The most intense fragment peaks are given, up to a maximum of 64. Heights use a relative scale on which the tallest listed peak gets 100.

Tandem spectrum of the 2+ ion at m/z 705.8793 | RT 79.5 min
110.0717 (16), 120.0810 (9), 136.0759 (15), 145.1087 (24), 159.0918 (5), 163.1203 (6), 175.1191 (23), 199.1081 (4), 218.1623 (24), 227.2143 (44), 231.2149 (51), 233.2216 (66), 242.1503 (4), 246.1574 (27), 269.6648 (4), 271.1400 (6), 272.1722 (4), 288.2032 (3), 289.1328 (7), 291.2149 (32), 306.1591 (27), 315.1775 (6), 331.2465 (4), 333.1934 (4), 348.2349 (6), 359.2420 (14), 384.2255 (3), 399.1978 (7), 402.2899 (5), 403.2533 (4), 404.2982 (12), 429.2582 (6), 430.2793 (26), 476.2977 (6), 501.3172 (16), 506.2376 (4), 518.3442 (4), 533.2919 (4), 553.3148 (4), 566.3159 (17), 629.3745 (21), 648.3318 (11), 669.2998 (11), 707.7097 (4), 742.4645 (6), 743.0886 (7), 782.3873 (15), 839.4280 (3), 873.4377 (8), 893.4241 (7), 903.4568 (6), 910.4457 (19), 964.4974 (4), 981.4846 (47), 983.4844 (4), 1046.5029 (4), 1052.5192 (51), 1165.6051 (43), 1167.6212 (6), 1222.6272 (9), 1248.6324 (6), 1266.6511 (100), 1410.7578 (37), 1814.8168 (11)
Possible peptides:
1. [iTRAQ4plex]-TLAAQLYAEMR | very strong
PTMs: an iTRAQ 4-plex tag on the N-terminus; Theoretical neutral mass: 1409.7459 Da; Precursor mass error: -1.3 ppm; Share of listed intensity explained: 48%; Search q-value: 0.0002; Protein: UvrABC system protein B (uvrB, Q50939); Protein's organism: Neisseria gonorrhoeae; Precursor neutral mass: 1409.744 Da
Assigned peaks:
| m/z | ion |
|---|---|
| 136.08 | imm Y |
| 145.11 | whole tag |
| 175.12 | y1 |
| 218.16 | a1 |
| 242.15 | int. QL |
| 246.16 | b1 |
| 271.14 | int. AAQ |
| 289.13 | y2-17 |
| 306.16 | y2 |
| 331.25 | a2 |
| 359.24 | b2 |
| 384.23 | int. LAAQ |
| 430.28 | b3 |
| 501.32 | b4 |
| 506.24 | y4 |
| 629.37 | b5 |
| 669.30 | y5 |
| 742.46 | b6 |
| 782.39 | y6 |
| 893.42 | y7-17 |
| 910.45 | y7 |
| 981.48 | y8 |
| 1052.52 | y9 |
| 1165.61 | y10 |
| 1410.76 | parent |

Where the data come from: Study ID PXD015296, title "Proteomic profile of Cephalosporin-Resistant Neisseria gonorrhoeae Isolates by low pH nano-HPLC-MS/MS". The analysed material came from Neisseria gonorrhoeae. The sample: material: cells; medium: GC agar; time: 20 h growth; extract: whole-cell lysate, tryptic peptides; itraq channels: reference strain ATCC 49226 (114) and three cephalosporin-resistant clinical isolates (115, 116, 117). The protease here was trypsin. For these measurements the instrument was Q Exactive.